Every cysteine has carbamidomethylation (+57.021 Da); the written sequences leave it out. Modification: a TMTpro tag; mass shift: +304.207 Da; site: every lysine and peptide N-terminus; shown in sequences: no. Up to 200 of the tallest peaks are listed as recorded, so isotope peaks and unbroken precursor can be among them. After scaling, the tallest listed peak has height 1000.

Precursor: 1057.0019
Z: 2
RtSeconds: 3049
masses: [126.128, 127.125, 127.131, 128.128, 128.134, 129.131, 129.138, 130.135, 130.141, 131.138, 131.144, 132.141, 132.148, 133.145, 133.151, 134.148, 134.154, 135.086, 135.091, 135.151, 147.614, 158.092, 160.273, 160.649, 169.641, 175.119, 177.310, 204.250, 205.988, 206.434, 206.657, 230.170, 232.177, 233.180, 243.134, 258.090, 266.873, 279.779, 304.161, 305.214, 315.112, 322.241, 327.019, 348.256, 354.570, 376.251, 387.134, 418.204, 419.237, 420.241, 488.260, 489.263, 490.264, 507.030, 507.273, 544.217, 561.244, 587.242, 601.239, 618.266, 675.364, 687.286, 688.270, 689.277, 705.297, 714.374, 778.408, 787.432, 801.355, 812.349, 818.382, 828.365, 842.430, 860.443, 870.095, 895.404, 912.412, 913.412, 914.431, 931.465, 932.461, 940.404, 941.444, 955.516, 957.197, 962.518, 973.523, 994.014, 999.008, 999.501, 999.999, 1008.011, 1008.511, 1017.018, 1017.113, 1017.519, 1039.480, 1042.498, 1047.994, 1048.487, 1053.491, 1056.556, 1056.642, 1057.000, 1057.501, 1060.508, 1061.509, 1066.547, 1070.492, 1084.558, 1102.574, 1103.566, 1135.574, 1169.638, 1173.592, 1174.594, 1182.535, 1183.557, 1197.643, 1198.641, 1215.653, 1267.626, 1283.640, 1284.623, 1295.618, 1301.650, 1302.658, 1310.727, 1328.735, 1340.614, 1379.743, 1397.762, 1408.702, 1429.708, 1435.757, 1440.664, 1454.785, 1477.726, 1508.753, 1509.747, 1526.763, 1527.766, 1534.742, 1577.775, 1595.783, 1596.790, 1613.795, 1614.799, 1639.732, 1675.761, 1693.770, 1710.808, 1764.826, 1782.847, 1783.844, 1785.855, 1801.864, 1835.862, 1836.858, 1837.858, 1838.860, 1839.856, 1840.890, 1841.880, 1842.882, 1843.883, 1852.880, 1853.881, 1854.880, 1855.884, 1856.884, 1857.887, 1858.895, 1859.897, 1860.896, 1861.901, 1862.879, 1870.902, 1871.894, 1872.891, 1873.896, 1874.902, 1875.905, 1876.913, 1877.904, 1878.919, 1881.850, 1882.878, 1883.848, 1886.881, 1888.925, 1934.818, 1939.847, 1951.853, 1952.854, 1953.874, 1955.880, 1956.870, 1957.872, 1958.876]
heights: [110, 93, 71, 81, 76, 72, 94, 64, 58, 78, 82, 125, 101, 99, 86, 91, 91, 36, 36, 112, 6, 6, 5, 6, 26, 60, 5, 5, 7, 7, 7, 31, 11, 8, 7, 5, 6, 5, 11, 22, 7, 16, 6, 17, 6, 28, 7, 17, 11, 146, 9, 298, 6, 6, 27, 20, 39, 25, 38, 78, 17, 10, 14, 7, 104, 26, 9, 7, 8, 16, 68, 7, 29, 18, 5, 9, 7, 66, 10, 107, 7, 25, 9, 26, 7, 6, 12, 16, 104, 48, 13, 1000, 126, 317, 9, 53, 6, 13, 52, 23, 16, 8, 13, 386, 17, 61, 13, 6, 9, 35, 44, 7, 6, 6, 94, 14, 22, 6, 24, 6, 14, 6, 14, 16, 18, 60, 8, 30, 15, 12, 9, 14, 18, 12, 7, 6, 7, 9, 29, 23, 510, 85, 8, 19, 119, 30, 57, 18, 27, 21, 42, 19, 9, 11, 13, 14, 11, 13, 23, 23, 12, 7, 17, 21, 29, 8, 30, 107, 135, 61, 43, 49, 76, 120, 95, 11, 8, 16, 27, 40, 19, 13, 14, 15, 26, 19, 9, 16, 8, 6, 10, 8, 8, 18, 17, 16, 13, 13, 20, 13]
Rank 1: DS[Phospho]PQQLELLSGPCER
Estimated probability: 99%
Chemical formula: C79[13C]7H143N22[15N]2O33PS; Calculated monoisotopic mass: 2111.9883 Da; Error: +0.4 ppm; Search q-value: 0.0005; Source protein: Interferon alpha/beta receptor 2 (IFNAR2, P48551); Protein's organism: Homo sapiens; Residues whose order the peaks leave open: P12-C13
Identified fragments: 126.128 = reporter ion; 127.125 = reporter ion; 127.131 = reporter ion; 128.128 = reporter ion; 128.134 = reporter ion; 129.131 = reporter ion; 129.138 = reporter ion; 130.135 = reporter ion; 130.141 = reporter ion; 131.138 = reporter ion; 131.144 = reporter ion; 132.141 = reporter ion; 132.148 = reporter ion; 133.145 = reporter ion; 133.151 = reporter ion; 134.148 = reporter ion; 134.154 = reporter ion; 135.151 = reporter ion; 158.092 = y1-NH3; 175.119 = y1; 243.134 = internal LE; 258.090 = internal PC; 304.161 = y2; 305.214 = tag ion; 315.112 = internal GPC; 387.134 = internal PCE; 420.241 = b1; 489.263 = b2-H3PO4; 490.264 = b2-H3PO4+i; 544.217 = y4-NH3; 561.244 = y4; 587.242 = b2; 601.239 = y5-NH3; 618.266 = y5; 687.286 = y6-H2O; 688.270 = y6-NH3; 689.277 = y6-NH3+i; 705.297 = y6; 714.374 = b4-H3PO4; 801.355 = y7-NH3; 812.349 = b4; 818.382 = y7; 842.430 = b5-H3PO4; 912.412 = a5; 914.431 = y8-NH3; 931.465 = y8; 932.461 = y8+i; 940.404 = b5; 955.516 = b6-H3PO4; 1008.011 = parent-H3PO4^2; 1008.511 = parent-H3PO4^2+i; 1042.498 = y9-H2O; 1047.994 = parent-H2O^2; 1048.487 = parent-H2O^2+i; 1053.491 = b6; 1057.000 = parent^2; 1057.501 = parent^2+i; 1060.508 = y9; 1061.509 = y9+i; 1084.558 = b7-H3PO4; 1173.592 = y10; 1174.594 = y10+i; 1182.535 = b7; 1197.643 = b8-H3PO4; 1198.641 = b8-H3PO4+i; 1267.626 = a8; 1283.640 = y11-H2O; 1284.623 = y11-NH3; 1295.618 = b8; 1301.650 = y11; 1302.658 = y11+i; 1310.727 = b9-H3PO4; 1397.762 = b10-H3PO4; 1408.702 = b9; 1429.708 = y12; 1454.785 = b11-H3PO4; 1477.726 = b10-H2O; 1508.753 = y13-H2O; 1509.747 = y13-H2O+i; 1526.763 = y13; 1527.766 = y13+i; 1534.742 = b11-H2O; 1595.783 = y14-H3PO4; 1596.790 = y14-H3PO4+i; 1675.761 = y14-H2O; 1693.770 = y14; 1840.890 = b14-H3PO4; 1841.880 = b14-H3PO4+i; 1842.882 = b14-H3PO4+2i; 1843.883 = b14-H3PO4+3i

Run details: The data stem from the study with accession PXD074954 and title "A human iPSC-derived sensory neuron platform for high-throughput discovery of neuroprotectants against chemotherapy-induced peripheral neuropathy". The sample under study is from Homo sapiens. The study builds a human iPSC-derived sensory neuron model of paclitaxel-induced axon degeneration and screens kinase inhibitors for neuroprotection, identifying STE20 kinases (MAP4K4, MINK1, TNIK) as targets. This dataset holds the 24 high-pH reversed-phase fractions of one TMTpro 18plex phosphoproteome multiplex, in which the compared conditions are mixed within each run. Recorded for this sample: run type: fraction series; extract: Fe-NTA phosphopeptide enrichment; fraction: 19. Digestion protease: trypsin. MS2 spectra: HCD, acquired on Orbitrap Ascend.